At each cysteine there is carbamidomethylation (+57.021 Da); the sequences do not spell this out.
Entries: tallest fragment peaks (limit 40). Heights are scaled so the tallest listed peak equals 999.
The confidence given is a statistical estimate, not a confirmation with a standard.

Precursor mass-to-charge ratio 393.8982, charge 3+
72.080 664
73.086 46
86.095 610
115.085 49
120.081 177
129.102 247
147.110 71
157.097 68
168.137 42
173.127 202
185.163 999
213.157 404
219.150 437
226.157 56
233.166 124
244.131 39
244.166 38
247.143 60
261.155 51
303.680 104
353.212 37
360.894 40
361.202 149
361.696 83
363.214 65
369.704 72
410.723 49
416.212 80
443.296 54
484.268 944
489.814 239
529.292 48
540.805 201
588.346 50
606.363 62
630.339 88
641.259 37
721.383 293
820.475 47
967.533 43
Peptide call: VIFVDYAKPK
Confidence: very strong
Modifications: none | Elemental formula: C58H90N12O14 | Theoretical neutral mass: 1178.6699 Da | Backbone bonds with an ion: 7 of 9 | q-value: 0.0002 | Protein: Cold-inducible RNA-binding protein (L484_019178, W9RGT6) | Location: 105-114 | Observed mass: 1178.673 Da | Residues the ladder does not order: F3-V4, A7-K8
Peak assignments:
* 147.11 = y1+
* 244.17 = y2+
* 443.30 = y4+
* 606.36 = y5+
* 303.68 = y5++
* 721.38 = y6+
* 361.20 = y6++
* 967.53 = y8+
* 484.27 = y8++
* 540.81 = y9++
* 213.16 = b2+
* 129.10 = y1-H2O+
* 185.16 = a2+
* 219.15 = int. FV-CO
* 247.14 = int. FV
* 72.08 = imm(V)
* 86.10 = imm(L/I)
* 120.08 = imm(F)

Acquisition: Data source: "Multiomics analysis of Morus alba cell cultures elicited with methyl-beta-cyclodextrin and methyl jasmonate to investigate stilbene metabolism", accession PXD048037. Biological source: Morus alba. Sample details: material: suspension culture cells; extract: total protein, phenol extraction, tryptic digest; time: 24 h. Protease: trypsin. Instrument used: 6550 iFunnel Q-TOF LC/MS. Fragmentation used: CID.